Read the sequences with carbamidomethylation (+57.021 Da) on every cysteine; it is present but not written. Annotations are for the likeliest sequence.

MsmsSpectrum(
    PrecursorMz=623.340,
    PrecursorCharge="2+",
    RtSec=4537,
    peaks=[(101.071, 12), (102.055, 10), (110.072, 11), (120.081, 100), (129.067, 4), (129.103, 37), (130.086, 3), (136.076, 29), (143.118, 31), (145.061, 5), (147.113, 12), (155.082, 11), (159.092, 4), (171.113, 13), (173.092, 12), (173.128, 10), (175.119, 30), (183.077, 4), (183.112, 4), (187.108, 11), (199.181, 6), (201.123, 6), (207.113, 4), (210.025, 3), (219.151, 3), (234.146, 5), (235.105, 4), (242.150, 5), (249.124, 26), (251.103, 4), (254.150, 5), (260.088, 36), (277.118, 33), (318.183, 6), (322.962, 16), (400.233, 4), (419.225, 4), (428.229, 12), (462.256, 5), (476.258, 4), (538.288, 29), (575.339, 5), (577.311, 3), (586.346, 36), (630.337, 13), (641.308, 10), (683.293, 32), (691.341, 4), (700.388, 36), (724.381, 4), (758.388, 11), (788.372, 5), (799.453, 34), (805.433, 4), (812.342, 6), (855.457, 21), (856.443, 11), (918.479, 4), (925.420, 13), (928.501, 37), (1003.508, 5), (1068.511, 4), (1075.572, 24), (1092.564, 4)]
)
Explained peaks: 120.08 -> imm(F) | 928.50 -> y7 | 700.39 -> y5 | 586.35 -> y4 | 799.45 -> y6 | 277.12 -> int. FE | 143.12 -> a2 | 175.12 -> y1 | 538.29 -> y8^2 | 249.12 -> int. FE-CO | 1075.57 -> y8 | 171.11 -> b2 | 102.06 -> imm(E) | 318.18 -> b3 | 400.23 -> y6^2 | 159.09 -> imm(W)
Peptide: GLFEVNPWKR - 99%
Formula: C59H88N16O14 | Monoisotopic mass: 1244.6666 Da | Matched intensity: 51% | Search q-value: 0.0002 | From protein: Adipocyte plasma membrane-associated protein (APMAP, Q9HDC9) | Location: 171-180 | Protein's organism: Homo sapiens | Precursor neutral mass: 1244.665 Da

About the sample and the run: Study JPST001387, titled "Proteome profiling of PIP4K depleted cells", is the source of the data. In terms of species, the sample is from Homo sapiens. Recorded for this sample: strain: U2OS; material: cells. Digestion protease: trypsin. Mass spectrometer: Q Exactive.